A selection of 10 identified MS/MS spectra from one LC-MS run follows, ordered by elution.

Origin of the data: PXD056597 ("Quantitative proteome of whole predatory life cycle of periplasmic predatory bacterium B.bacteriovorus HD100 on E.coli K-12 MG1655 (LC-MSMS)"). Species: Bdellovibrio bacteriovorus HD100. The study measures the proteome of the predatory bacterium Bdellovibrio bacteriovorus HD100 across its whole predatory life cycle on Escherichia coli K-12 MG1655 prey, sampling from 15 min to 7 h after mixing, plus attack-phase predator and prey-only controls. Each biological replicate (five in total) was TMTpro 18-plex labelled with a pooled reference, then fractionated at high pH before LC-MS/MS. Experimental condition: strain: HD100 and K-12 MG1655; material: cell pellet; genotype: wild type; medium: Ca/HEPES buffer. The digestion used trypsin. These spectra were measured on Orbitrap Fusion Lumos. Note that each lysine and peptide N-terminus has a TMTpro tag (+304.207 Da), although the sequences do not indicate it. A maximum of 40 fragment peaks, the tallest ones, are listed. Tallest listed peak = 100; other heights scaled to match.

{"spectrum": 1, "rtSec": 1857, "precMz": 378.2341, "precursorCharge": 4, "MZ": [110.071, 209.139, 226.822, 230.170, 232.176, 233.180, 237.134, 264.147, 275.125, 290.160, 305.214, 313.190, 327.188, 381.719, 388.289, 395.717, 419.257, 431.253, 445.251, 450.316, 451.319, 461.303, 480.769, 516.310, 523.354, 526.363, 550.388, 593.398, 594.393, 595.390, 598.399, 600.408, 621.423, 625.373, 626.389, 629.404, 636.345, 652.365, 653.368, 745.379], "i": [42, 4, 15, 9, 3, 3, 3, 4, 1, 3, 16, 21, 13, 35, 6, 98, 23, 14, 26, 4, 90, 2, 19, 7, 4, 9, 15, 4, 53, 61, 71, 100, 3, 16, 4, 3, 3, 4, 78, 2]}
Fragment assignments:
b4++: 395.717
y1+: 451.319
b3+: 653.368
H immonium: 110.071
b5++: 445.251
b1+: 419.257
b6++: 480.769
whole tag: 305.214
a3+: 625.373
y2+: 550.388
b3++: 327.188
b2+: 516.310
b4+++: 264.147
int. HV-CO: 209.139
y3+: 621.423
int. HV: 237.134
b3-NH3+: 636.345
int. HH: 275.125
First choice: NPHHVAVK [99%]
Precursor mass error: +0.0 ppm; Species: Bdellovibrio bacteriovorus; Measured neutral mass: 1508.907 Da

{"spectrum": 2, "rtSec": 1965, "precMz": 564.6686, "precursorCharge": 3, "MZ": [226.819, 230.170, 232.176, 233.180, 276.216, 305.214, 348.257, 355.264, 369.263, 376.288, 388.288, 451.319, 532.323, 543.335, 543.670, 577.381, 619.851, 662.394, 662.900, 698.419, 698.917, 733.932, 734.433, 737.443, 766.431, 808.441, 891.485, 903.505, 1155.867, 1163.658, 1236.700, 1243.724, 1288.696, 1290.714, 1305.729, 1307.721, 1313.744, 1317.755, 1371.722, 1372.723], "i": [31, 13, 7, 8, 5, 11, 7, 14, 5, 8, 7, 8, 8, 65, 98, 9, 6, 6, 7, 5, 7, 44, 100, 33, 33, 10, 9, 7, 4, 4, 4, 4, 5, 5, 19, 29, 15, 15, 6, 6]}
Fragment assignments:
parent-CH4SO+++ 13C: 543.670
parent-CH4SO+++: 543.335
whole tag: 305.214
y5+: 808.441
y6-CH4SO+: 891.485
y1+: 451.319
b1++: 369.263
First choice: KM[+15.9949]AGDNK [90%]
Precursor mass error: -1.1 ppm; Species: Bdellovibrio bacteriovorus; Measured neutral mass: 1690.984 Da

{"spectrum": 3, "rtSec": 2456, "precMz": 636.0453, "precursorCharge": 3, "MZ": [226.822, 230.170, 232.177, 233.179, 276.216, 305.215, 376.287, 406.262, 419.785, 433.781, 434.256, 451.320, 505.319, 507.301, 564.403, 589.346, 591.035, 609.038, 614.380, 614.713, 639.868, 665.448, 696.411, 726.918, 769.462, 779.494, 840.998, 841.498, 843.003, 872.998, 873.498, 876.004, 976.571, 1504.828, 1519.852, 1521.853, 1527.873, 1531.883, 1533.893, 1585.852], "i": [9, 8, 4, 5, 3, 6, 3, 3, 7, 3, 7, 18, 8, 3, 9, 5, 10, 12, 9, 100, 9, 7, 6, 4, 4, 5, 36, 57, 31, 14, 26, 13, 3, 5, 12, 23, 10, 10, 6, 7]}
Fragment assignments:
parent-CH4SO+++: 614.713
y1+: 451.320
y2+: 564.403
y3+: 665.448
b1+: 434.256
whole tag: 305.215
y4+: 779.494
y6-CH4SO+: 976.571
a1+: 406.262
b3++: 507.301
b2++: 433.781
First choice: EKM[+15.9949]NNTLK [90%]
Precursor mass error: -1.8 ppm; Species: Bdellovibrio bacteriovorus; Measured neutral mass: 1905.114 Da

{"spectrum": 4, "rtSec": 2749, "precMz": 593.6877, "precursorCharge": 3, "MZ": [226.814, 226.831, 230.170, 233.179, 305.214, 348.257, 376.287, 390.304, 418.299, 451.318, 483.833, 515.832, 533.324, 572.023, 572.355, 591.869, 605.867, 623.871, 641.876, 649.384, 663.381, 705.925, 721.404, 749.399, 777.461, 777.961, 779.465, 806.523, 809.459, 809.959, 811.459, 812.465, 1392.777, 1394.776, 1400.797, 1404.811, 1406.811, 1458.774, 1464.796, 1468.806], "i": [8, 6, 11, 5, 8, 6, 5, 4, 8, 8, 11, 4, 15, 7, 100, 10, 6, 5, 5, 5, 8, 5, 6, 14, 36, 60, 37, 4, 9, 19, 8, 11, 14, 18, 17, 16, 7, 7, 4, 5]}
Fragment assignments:
parent-CH4SO+++: 572.355
b2+: 533.324
b4+: 749.399
y3-CH4SO++: 483.833
y5-CH4SO++: 591.869
whole tag: 305.214
y1+: 451.318
b1+: 418.299
a4+: 721.404
y5++: 623.871
y3++: 515.832
a1+: 390.304
First choice: LDTDM[+15.9949]KK [90%]
Precursor mass error: -0.9 ppm; Species: Bdellovibrio bacteriovorus; Measured neutral mass: 1778.041 Da

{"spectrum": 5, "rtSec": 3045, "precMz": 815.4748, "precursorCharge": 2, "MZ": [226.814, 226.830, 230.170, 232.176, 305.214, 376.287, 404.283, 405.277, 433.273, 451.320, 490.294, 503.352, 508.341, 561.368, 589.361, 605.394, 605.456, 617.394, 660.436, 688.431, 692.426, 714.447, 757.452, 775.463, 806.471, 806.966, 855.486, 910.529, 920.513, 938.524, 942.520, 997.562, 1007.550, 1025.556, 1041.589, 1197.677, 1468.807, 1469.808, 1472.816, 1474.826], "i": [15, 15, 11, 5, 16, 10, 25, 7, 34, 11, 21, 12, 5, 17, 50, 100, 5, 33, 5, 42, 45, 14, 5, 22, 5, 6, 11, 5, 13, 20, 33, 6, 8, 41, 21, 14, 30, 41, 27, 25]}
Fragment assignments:
y3+: 605.394
b3+: 589.361
y4+: 692.426
b4+: 688.431
b7+: 1025.556
b1+: 433.273
y6+: 942.520
b5+: 775.463
y7+: 1041.589
b2+: 490.294
b6+: 938.524
a3+: 561.368
whole tag: 305.214
y9+: 1197.677
b6-H2O+: 920.513
y1+: 451.320
y5+: 855.486
b7-H2O+: 1007.550
a1+: 405.277
parent-NH3++: 806.966
a7+: 997.562
a4+: 660.436
y2+: 508.341
parent-H2O++: 806.471
a6+: 910.529
b5-H2O+: 757.452
First choice: QGVVSYSPGK [99%]
Precursor mass error: -2.0 ppm; Species: Bdellovibrio bacteriovorus; Measured neutral mass: 1628.935 Da

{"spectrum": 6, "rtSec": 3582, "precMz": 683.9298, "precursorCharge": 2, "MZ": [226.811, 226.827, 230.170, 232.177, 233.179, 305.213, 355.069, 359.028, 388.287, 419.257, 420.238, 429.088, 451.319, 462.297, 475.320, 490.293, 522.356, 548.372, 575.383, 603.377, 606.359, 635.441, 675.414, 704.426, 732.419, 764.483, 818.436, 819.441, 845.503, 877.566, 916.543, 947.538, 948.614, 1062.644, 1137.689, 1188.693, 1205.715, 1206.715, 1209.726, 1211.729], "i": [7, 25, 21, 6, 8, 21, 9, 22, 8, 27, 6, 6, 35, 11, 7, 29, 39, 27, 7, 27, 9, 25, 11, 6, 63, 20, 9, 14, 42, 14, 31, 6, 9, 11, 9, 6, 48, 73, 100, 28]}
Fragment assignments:
b4+: 732.419
b5+: 845.503
y2+: 522.356
y1+: 451.319
b6+: 916.543
b2+: 490.293
b3+: 603.377
b1+: 419.257
y3+: 635.441
whole tag: 305.213
y4+: 764.483
y5+: 877.566
parent-NH3++: 675.414
a2+: 462.297
a3+: 575.383
a4+: 704.426
First choice: NALEIAK [99%]
Precursor mass error: -1.9 ppm; Species: Bdellovibrio bacteriovorus; Measured neutral mass: 1365.845 Da

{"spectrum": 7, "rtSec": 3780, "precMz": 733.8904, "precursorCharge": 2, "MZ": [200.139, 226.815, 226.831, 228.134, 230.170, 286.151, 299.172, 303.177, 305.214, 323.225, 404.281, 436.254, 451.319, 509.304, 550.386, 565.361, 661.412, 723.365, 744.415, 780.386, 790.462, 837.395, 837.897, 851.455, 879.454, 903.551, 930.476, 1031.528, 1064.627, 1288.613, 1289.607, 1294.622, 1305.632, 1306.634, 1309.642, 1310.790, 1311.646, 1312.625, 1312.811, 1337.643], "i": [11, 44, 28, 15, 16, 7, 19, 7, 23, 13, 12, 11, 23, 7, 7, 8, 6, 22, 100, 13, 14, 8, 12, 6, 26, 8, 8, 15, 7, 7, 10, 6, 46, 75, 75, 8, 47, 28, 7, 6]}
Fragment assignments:
y7+: 744.415
b6+: 879.454
whole tag: 305.214
b4+: 723.365
int. VGA: 228.134
y10+: 1031.528
b5+: 780.386
b1+: 436.254
y9+: 930.476
y3+: 303.177
a2+: 509.304
y3-NH3+: 286.151
a6+: 851.455
First choice: MTADGVWVGAR [99%]
Precursor mass error: -0.7 ppm; Species: Bdellovibrio bacteriovorus; Measured neutral mass: 1465.766 Da

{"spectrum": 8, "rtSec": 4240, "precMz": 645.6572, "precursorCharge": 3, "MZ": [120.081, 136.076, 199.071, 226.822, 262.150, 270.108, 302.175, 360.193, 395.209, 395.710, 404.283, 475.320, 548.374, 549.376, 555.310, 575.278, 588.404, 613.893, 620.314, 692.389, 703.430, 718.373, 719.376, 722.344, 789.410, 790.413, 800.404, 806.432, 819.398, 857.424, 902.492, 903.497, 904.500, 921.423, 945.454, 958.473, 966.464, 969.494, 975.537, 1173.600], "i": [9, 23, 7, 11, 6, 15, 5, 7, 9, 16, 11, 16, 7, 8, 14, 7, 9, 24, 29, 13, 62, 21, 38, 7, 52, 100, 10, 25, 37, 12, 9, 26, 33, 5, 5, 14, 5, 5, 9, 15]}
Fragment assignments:
b5-NH3+: 789.410
y7+: 819.398
b5+: 806.432
Y immonium: 136.076
b4+: 692.389
F immonium: 120.081
y5+: 575.278
y6+: 722.344
y2+: 262.150
y8+: 966.464
b6+: 969.494
First choice: NTTANYFPFSPESR [99%]
Precursor mass error: +0.1 ppm; Species: Bdellovibrio bacteriovorus; Measured neutral mass: 1933.950 Da

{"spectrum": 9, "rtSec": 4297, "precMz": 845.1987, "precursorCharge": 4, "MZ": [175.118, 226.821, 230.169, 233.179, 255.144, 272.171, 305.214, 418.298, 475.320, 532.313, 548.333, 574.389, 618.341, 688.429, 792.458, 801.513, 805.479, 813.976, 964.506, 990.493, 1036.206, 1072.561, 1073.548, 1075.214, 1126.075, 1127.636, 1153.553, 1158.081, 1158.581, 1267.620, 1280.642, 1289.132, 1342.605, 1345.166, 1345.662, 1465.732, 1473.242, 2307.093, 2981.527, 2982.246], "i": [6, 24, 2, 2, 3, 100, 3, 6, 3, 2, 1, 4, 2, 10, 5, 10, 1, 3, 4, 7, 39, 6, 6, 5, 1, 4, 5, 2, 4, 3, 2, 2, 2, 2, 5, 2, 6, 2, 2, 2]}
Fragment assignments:
y2+: 272.171
b24+++: 1036.206
b5+: 801.513
b4+: 688.429
b1+: 418.298
y1+: 175.118
int. DMIK: 792.458
b8+: 1127.636
b20++ 13C: 1158.581
b3+: 574.389
y2-NH3+: 255.144
b2+: 475.320
whole tag: 305.214
y6++: 532.313
y21++: 1289.132
b20++: 1158.081
y8++: 618.341
int. KD: 548.333
y18++: 1126.075
First choice: LGVNIPNDFGPTRPSASDGDMIKDPR [90%]
Precursor mass error: -1.1 ppm; Species: Bdellovibrio bacteriovorus; Measured neutral mass: 3376.766 Da

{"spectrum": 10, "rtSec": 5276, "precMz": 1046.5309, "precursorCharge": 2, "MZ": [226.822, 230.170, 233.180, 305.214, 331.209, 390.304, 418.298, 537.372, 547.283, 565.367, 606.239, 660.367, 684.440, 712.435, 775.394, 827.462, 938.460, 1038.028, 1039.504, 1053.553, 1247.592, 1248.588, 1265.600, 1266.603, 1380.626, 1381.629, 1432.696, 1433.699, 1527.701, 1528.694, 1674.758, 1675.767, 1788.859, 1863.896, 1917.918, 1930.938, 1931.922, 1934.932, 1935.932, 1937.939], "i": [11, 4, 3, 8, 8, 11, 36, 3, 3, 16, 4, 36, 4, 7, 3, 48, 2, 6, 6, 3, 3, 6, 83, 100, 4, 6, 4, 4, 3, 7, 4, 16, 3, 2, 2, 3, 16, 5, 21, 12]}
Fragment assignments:
y11+ 13C: 1266.603
y11+: 1265.600
b4+: 827.462
b1+: 418.298
y6+: 660.367
b2+: 565.367
a1+: 390.304
whole tag: 305.214
y3+: 331.209
b3+: 712.435
y9+: 1039.504
y12+ 13C: 1381.629
y14+: 1674.758
b9+ 13C: 1433.699
y12+: 1380.626
a3+: 684.440
b9+: 1432.696
int. PETYD: 606.239
a2+: 537.372
y13+: 1527.701
y7+: 775.394
y5+: 547.283
y11-H2O+: 1247.592
b6+: 1053.553
y8+: 938.460
First choice: LFFDPETYDLSEVGR [99%]
Precursor mass error: -0.6 ppm; Species: Bdellovibrio bacteriovorus; Measured neutral mass: 2091.047 Da